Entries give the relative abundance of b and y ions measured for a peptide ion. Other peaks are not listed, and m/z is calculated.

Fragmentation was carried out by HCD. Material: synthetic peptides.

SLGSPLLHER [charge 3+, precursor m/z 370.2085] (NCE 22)
175.1190:20 = y(1)
201.1234:150 = b(2)
258.1448:10 = b(3)
304.1616:30 = y(2)
334.1979:10 = y(5)++
382.7243:999 = y(6)++
426.2403:80 = y(7)++
441.2205:150 = y(3)
442.2296:40 = b(5)
454.7511:719 = y(8)++
511.2931:30 = y(9)++
554.3045:170 = y(4)
555.3137:50 = b(6)
667.3886:70 = y(5)
668.3978:30 = b(7)
764.4413:100 = y(6)

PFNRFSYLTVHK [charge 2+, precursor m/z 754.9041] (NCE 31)
147.1128:140 = y(1)
245.1284:30 = b(2)
284.1717:739 = y(2)
383.2401:100 = y(3)
456.7218:20 = b(7)++
484.2878:70 = y(4)
513.2638:80 = b(8)++
515.2725:60 = b(4)
563.7877:180 = b(9)++
597.3719:30 = y(5)
613.3218:30 = b(10)++
632.8435:20 = y(10)++
662.3409:20 = b(5)
681.8513:270 = b(11)++
749.3729:40 = b(6)
760.4352:20 = y(6)
912.4363:90 = b(7)
994.5356:30 = y(8)
1025.5204:150 = b(8)
1126.5680:300 = b(9)
1225.6365:999 = b(10)
1362.6953:80 = b(11)

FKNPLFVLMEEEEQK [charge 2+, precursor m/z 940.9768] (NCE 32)
147.1128:60 = y(1)
275.1714:60 = y(2)
276.1707:50 = b(2)
390.2136:420 = b(3)
404.2140:50 = y(3)
533.2566:140 = y(4)
662.2991:130 = y(5)
746.3736:50 = y(12)++
747.4188:50 = b(6)
791.3417:170 = y(6)
846.4872:50 = b(7)
867.4426:40 = y(14)++
922.3823:300 = y(7)
1035.4663:350 = y(8)
1134.5347:230 = y(9)
1281.6031:200 = y(10)
1394.6871:80 = y(11)
1491.7400:999 = y(12)

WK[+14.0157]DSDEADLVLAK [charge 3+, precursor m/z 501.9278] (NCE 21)
147.1128:50 = y(1)
218.1499:130 = y(2)
272.1969:90 = y(5)++
323.6452:120 = b(5)++
329.1972:20 = b(2)
329.7103:100 = y(6)++
331.2340:330 = y(3)
365.2289:170 = y(7)++
388.1665:480 = b(6)++
423.6851:350 = b(7)++
429.7502:10 = y(8)++
430.3024:480 = y(4)
481.1985:380 = b(8)++
537.7405:150 = b(9)++
543.3865:380 = y(5)
587.2748:90 = b(10)++
643.8168:10 = b(11)++
646.2831:230 = b(5)
658.4134:999 = y(6)
729.4505:460 = y(7)
775.3257:559 = b(6)
846.3629:120 = b(7)
858.4931:60 = y(8)
961.3898:240 = b(8)
1074.4739:70 = b(9)
1173.5422:10 = b(10)

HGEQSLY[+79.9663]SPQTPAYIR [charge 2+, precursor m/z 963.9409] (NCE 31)
175.1190:280 = y(1)
195.0876:529 = b(2)
288.2030:80 = y(2)
324.1302:370 = b(3)
451.2664:130 = y(3)
452.1888:440 = b(4)
522.3035:20 = y(4)
539.2208:220 = b(5)
619.3562:999 = y(5)
652.3049:260 = b(6)
720.4039:340 = y(6)
848.4625:70 = y(7)
895.3346:310 = b(7)
945.5153:939 = y(8)
982.3666:290 = b(8)
1032.5472:749 = y(9)
1207.4779:140 = b(10)
1275.5769:629 = y(10)
1388.6610:260 = y(11)
1475.6930:430 = y(12)
1603.7516:20 = y(13)
1732.7942:90 = y(14)
1789.8157:110 = y(15)

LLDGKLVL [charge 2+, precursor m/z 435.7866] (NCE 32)
132.1019:589 = y(1)
227.1754:615 = b(2)
231.1703:128 = y(2)
342.2024:77 = b(3)
344.2544:26 = y(3)
399.2238:51 = b(4)
472.3493:154 = y(4)
527.3188:871 = b(5)
529.3708:384 = y(5)
640.4028:333 = b(6)
644.3978:999 = y(6)
739.4713:128 = b(7)
757.4818:410 = y(7)

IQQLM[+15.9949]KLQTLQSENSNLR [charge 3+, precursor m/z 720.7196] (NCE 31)
175.1190:100 = y(1)
242.1499:709 = b(2)
288.2030:40 = y(2)
370.2085:230 = b(3)
379.7151:20 = b(6)++
402.2459:50 = y(3)
436.2571:40 = b(7)++
474.2307:40 = y(8)++
483.2926:60 = b(4)
489.2780:120 = y(4)
500.2864:40 = b(8)++
530.7727:10 = y(9)++
550.8102:90 = b(9)++
603.3209:320 = y(5)
607.3523:20 = b(10)++
630.3279:100 = b(5)
645.3259:20 = y(11)++
732.3635:250 = y(6)
758.4229:90 = b(6)
765.9153:80 = y(13)++
819.3955:999 = y(7)
839.4330:100 = y(14)++
871.5070:90 = b(7)
895.9751:110 = y(15)++
947.4541:769 = y(8)
960.0044:170 = y(16)++
999.5656:60 = b(8)
1060.5382:200 = y(9)
1100.6133:40 = b(9)
1161.5858:210 = y(10)
1213.6973:20 = b(10)
1289.6444:120 = y(11)
1402.7285:60 = y(12)
1530.8235:10 = y(13)